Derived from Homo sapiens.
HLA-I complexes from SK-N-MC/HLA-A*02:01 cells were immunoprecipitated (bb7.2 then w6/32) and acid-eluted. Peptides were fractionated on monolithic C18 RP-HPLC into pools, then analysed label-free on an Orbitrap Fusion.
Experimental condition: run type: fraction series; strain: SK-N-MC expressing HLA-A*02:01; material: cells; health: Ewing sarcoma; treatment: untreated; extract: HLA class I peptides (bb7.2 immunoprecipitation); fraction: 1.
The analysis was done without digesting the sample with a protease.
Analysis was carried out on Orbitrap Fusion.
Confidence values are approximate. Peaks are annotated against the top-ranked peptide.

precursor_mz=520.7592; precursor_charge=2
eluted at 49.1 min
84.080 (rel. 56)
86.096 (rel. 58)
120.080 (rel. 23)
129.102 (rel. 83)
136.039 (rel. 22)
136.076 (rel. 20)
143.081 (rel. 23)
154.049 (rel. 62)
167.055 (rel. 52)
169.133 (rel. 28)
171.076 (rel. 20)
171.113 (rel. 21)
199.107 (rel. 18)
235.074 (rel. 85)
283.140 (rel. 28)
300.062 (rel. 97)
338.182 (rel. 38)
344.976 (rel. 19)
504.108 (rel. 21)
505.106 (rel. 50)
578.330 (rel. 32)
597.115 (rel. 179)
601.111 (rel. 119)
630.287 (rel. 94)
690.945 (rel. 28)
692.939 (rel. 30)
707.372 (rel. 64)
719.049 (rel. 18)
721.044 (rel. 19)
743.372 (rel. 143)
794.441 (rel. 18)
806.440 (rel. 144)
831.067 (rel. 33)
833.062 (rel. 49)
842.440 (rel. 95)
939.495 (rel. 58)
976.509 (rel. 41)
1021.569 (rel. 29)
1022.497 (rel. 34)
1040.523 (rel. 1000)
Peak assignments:
84.080: immonium K-NH3
86.096: immonium L/I
120.080: immonium F
171.076: b2-CH4SO
235.074: b2
578.330: y5
707.372: y6
806.440: y7
Sequence: SM[+15.9949]VEFNGKL [0.90]
Elemental formula: C45H73N11O15S; Monoisotopic mass: 1039.5008 Da; Mass error: +2.9 ppm; Matched intensity: 16%; From protein: DNA damage-binding protein 1 (DDB1, Q16531); Species: Homo sapiens; Observed mass: 1039.504 Da; Residues the ladder does not order: S1-M2, F5-L9